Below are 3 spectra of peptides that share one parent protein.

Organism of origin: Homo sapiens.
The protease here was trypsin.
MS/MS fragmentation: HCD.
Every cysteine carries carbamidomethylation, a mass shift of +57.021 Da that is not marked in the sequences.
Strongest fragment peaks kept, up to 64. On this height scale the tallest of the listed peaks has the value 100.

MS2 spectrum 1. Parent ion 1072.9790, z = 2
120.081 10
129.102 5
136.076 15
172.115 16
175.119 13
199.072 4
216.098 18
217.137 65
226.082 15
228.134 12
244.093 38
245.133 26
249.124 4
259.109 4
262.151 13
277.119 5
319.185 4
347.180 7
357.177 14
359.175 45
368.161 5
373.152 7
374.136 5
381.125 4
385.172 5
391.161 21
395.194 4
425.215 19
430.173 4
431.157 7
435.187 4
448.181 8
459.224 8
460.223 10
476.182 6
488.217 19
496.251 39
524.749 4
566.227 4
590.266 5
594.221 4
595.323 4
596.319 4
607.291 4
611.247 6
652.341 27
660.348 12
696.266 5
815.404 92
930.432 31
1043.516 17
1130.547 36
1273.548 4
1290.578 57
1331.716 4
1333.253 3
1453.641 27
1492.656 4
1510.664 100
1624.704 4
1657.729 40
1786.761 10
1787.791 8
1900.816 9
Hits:
* MINEFGYCSLDYGVAYSR (near certain)
Peak annotations:
| m/z | ion |
|---|---|
| 120.08 | imm(F) |
| 136.08 | imm(Y) |
| 175.12 | y1 |
| 216.10 | internal NE-CO |
| 217.14 | a2 |
| 226.08 | internal NE-H2O |
| 228.13 | internal IN |
| 244.09 | internal NE |
| 245.13 | b2 |
| 249.12 | internal EF-CO |
| 259.11 | internal EF-H2O |
| 262.15 | y2 |
| 277.12 | internal EF |
| 357.18 | internal INE |
| 359.18 | b3 |
| 368.16 | internal FGY |
| 373.15 | internal NEF-H2O |
| 381.13 | internal GYC |
| 391.16 | internal NEF |
| 425.22 | y3 |
| 435.19 | internal DYGV |
| 448.18 | internal NEFG |
| 460.22 | a4 |
| 476.18 | internal CSLD |
| 488.22 | b4 |
| 496.25 | y4 |
| 595.32 | y5 |
| 652.34 | y6 |
| 815.40 | y7 |
| 930.43 | y8 |
| 1043.52 | y9 |
| 1130.55 | y10 |
| 1273.55 | y11-NH3 |
| 1290.58 | y11 |
| 1453.64 | y12 |
| 1492.66 | y13-H2O |
| 1510.66 | y13 |
| 1657.73 | y14 |
| 1786.76 | y15 |
| 1900.82 | y16 |

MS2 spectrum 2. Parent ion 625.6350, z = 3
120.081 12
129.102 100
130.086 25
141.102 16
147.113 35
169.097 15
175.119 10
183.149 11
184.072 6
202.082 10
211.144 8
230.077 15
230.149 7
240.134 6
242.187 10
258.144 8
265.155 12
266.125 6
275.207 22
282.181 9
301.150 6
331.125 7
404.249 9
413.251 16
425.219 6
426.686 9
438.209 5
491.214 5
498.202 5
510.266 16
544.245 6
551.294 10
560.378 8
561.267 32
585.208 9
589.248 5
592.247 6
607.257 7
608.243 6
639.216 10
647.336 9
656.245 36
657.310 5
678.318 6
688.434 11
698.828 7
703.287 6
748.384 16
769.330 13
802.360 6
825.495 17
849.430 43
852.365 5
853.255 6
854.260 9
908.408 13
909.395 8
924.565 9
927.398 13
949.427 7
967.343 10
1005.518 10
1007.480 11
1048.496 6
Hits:
* [+43.0058]-M[+15.9949]AHEGALTGVTTDQKEK (near certain)
Peak annotations:
| m/z | ion |
|---|---|
| 129.10 | y1-H2O |
| 130.09 | y1-NH3 |
| 147.11 | y1 |
| 258.14 | y2-H2O |
| 404.25 | y3 |
| 425.22 | y7²⁺ |
| 426.69 | b8-H2O²⁺ |
| 585.21 | b5 |
| 592.25 | b6-CH4SO |
| 647.34 | y5 |
| 656.25 | b6 |
| 748.38 | y6 |
| 769.33 | b7 |
| 849.43 | y7 |
| 852.37 | b8-H2O |
| 909.40 | b9-H2O |
| 927.40 | b9 |
| 1005.52 | y9 |

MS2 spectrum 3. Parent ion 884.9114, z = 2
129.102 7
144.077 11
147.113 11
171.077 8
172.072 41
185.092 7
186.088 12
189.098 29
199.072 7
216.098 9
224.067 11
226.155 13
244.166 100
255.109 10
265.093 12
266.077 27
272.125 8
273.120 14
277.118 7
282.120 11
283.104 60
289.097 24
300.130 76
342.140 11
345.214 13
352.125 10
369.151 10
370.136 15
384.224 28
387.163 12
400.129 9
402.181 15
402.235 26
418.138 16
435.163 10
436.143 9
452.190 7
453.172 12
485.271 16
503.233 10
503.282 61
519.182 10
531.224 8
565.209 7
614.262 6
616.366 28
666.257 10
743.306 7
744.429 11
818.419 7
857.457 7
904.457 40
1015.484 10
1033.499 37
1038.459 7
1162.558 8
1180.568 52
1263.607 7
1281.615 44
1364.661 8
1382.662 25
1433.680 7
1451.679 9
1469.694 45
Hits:
* NGQSTTFECQITGTPK (near certain)
Peak annotations:
| m/z | ion |
|---|---|
| 129.10 | y1-H2O |
| 144.08 | a2 |
| 147.11 | y1 |
| 172.07 | b2 |
| 186.09 | internal GQ |
| 216.10 | internal QS |
| 226.16 | y2-H2O |
| 244.17 | y2 |
| 255.11 | internal GQS-H2O |
| 273.12 | internal GQS |
| 277.12 | internal FE |
| 282.12 | b3-H2O |
| 283.10 | b3-NH3 |
| 289.10 | internal CQ |
| 300.13 | b3 |
| 345.21 | y3 |
| 369.15 | b4-H2O |
| 370.14 | b4-NH3 |
| 384.22 | y4-H2O |
| 387.16 | b4 |
| 400.13 | internal ECQ-H2O |
| 402.18 | internal CQI |
| 402.24 | y4 |
| 418.14 | internal ECQ |
| 485.27 | y5-H2O |
| 503.28 | y5 |
| 531.22 | internal ECQI |
| 565.21 | internal FECQ |
| 616.37 | y6 |
| 744.43 | y7 |
| 904.46 | y8 |
| 1015.48 | y9-H2O |
| 1033.50 | y9 |
| 1162.56 | y10-H2O |
| 1180.57 | y10 |
| 1263.61 | y11-H2O |
| 1281.62 | y11 |
| 1364.66 | y12-H2O |
| 1382.66 | y12 |
| 1451.68 | y13-H2O |
| 1469.69 | y13 |

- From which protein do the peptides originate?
  Titin (TTN, Q8WZ42).